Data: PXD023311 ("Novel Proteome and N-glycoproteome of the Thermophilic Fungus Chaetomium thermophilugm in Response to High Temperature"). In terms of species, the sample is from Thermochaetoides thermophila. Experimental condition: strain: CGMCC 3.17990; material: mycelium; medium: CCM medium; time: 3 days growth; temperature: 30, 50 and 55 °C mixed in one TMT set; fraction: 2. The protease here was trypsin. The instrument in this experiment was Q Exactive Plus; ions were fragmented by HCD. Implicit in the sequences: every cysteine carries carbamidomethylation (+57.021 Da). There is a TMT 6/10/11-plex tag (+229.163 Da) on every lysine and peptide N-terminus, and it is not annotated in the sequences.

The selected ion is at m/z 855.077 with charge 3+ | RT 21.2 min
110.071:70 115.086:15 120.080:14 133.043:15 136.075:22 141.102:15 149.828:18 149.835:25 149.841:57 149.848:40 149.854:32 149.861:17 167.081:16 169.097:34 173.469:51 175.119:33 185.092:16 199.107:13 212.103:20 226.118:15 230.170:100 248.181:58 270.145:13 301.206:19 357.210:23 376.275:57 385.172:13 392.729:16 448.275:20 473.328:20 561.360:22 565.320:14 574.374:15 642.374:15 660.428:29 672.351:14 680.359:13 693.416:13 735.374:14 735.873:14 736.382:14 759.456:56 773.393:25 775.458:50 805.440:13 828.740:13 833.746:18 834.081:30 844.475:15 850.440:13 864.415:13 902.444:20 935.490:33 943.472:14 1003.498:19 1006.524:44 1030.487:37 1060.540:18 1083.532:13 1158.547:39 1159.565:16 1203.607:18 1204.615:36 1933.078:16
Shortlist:
- AFIVDCAPTHQQETANAM(+15.99)ASR | 0.99
PTMs: oxidation on M18
Share of listed intensity explained: 42%
Species: Chaetomium thermophilum
Residues whose order the peaks leave open: P8-T9, H10-Q11, Q12-S20
Explained peaks:
mz,ion
230.170,whole tag
110.071,imm H
775.458,b5
1006.524,b7
1158.547,y11-CH4SO
1030.487,y10-CH4SO
1204.615,b9
935.490,b6
175.119,y1
834.081,prec-CH4SO^3+i
660.428,b4
773.393,y8-CH4SO
561.360,b3
448.275,b2
301.206,b1
833.746,prec-CH4SO^3
133.043,imm C(cam)
735.873,b11^2+i
735.374,b11^2
120.080,imm F
270.145,internal APT